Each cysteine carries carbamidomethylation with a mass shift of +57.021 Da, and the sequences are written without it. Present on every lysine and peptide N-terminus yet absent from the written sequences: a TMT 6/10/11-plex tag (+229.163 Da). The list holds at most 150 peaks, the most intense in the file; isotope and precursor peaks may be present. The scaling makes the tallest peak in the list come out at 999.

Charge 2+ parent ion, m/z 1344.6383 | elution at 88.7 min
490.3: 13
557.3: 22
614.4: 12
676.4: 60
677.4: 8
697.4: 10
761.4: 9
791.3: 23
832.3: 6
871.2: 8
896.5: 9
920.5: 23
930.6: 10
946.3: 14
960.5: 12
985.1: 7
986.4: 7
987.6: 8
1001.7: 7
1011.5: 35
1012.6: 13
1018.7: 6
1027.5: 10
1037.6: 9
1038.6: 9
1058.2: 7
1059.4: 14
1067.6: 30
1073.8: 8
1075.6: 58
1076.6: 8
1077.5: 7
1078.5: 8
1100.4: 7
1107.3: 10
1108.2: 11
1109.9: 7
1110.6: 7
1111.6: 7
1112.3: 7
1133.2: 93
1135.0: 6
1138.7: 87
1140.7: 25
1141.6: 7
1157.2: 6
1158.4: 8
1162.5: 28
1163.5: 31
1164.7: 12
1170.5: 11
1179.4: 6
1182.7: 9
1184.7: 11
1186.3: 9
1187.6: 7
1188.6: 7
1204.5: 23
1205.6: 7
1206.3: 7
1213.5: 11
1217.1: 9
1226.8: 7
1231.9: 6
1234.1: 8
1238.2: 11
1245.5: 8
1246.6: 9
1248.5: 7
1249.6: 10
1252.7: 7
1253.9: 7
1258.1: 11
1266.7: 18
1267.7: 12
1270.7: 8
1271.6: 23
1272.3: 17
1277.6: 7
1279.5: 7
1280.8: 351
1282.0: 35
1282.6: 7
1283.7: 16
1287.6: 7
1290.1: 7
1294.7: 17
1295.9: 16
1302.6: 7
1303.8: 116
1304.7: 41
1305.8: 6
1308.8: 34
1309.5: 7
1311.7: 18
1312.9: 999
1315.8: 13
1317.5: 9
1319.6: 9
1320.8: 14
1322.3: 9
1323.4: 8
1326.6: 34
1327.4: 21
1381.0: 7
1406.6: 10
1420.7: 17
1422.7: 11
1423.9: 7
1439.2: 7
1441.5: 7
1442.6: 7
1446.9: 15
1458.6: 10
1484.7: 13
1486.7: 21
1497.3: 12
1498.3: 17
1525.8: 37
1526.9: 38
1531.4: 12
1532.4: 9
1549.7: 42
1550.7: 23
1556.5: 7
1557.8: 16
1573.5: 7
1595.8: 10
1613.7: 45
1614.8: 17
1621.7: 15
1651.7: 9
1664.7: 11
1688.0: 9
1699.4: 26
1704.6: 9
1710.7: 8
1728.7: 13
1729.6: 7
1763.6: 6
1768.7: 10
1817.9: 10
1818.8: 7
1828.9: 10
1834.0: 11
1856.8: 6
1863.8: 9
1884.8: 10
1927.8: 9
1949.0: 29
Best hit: DVLGM(ox)AQDEM(ox)AQAFEDWNK
Chance of being right: 0.90
Modified residues: oxidation on M5 and oxidation on M10; Molecular formula: C110[13C]8H180N26[15N]2O39S2; Precursor error: +0.3 ppm; Share of listed intensity explained: 11%; Bonds covered: 8 of 18; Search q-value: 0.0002; Species: Homo sapiens; Order taken from the database: D1-L3, G4-D8, M10-Q12, W17-K19
Annotated peaks:
y3 +WNK 676.4
y4 +D 791.3
y5 +E 920.5
y6 +F 1067.6
y7 +A 1138.7
y11 1613.7
b3 +DVL 557.3
b8 1075.6
b9 +E 1204.5
y3 13C 677.4
b8 13C 1076.6
b9 13C 1205.6
y11 13C 1614.8

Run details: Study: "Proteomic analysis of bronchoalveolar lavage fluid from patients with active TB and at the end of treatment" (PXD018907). Taxonomy: Homo sapiens. Recorded for this sample: material: bronchoalveolar lavage fluid supernatant; mixed groups: active TB pretreatment and end of treatment in one TMT set; extract: albumin and IgG depleted, C18 StageTip fractionated peptides; fraction: fraction 3. Proteolysis was carried out with trypsin. Run on Orbitrap Fusion Lumos, fragmented with CID. Fragment masses are of low resolution, good to about 0.5 m/z.